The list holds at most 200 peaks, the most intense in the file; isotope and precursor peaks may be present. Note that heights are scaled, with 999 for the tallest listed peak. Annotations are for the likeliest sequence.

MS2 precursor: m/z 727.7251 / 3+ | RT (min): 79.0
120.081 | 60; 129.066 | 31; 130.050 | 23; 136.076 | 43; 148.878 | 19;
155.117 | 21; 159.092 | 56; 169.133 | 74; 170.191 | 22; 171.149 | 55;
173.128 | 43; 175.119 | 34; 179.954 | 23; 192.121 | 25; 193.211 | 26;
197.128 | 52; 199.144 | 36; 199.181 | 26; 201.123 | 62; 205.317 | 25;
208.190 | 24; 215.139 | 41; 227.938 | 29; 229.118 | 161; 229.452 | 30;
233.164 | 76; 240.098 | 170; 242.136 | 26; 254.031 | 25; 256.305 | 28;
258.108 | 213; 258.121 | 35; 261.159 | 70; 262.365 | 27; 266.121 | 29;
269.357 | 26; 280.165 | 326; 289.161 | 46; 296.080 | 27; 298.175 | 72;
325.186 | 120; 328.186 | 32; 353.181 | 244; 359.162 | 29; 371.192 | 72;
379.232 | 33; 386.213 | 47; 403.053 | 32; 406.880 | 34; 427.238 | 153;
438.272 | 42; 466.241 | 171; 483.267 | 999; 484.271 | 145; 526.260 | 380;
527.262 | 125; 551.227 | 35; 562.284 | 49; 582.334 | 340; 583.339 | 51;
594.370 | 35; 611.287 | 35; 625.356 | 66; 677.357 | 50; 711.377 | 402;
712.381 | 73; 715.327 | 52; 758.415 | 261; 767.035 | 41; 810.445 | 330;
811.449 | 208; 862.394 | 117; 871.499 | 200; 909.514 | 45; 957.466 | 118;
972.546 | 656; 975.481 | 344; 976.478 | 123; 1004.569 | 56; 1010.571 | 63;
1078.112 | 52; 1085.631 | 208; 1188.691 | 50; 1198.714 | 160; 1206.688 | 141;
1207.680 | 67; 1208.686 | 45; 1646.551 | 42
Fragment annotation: 175.119 -> y1 +R, 289.161 -> y2 +N, 386.213 -> y3 +P, 483.267 -> y4 +P, 242.136 -> y4 2+, 582.334 -> y5 +V, 711.377 -> y6 +E, 810.445 -> y7 +V, 909.514 -> y8 +V, 1010.571 -> y9 +T, 1206.688 -> y11 +PV, 261.159 -> b2 +IF, 562.284 -> b5 +TEA, 862.394 -> b8 +GEN, 975.481 -> b9 +I, 466.241 -> y4-NH3, 957.466 -> b9-H2O, 233.164 -> a2, 129.066 -> int(AG), 169.133 -> int(PV-CO), 171.149 -> int(VV-CO), 173.128 -> int(VT-CO), 197.128 -> int(PV), 199.144 -> int(VV), 201.123 -> int(VT), 229.118 -> int(VE), 240.098 -> int(EAG-H2O), 258.108 -> int(EAG), 280.165 -> int(PVT-H2O), 298.175 -> int(PVT), 325.186 -> int(NIP), 328.186 -> int(VVE), 625.356 -> int(PVTVVE), 120.081 -> immonium F, 484.271 -> y4 M+1, 583.339 -> y5 M+1, 712.381 -> y6 M+1, 811.449 -> y7 M+1, 976.478 -> b9 M+1
Candidates, best first:
- IFTEAGENIPVTVVEVPPNR	secure
Modifications: none
Formula: C98H157N25O31
Theoretical neutral mass: 2180.1477 Da
Error: +2.6 ppm
Intensity explained: 59%
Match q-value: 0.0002
Protein match: Large ribosomal subunit protein uL3 (rplC, A0A2K8UEY7)
Species: Candidatus Thiodictyon
Residues whose order the peaks leave open: I1-F2, T3-A5, G6-N8, P10-V11

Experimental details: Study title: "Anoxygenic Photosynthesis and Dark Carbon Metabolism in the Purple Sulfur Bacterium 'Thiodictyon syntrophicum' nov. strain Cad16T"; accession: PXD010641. Sample species: Candidatus Thiodictyon syntrophicum str. Cad16. Cell pellets lysed in sodium deoxycholate, sonicated, digested with iST kit; nanoLC C18 column, Q Exactive DDA, label-free quantification with MaxQuant. The sample: strain: Cad16T; genome: GCA_002813775.1; material: cells from in situ dialysis bag culture; medium: autotrophic Pfennig's medium II; setting: Lake Cadagno chemocline, in situ. Proteins were digested with trypsin. Precursors were fragmented using HCD; instrument: Q Exactive.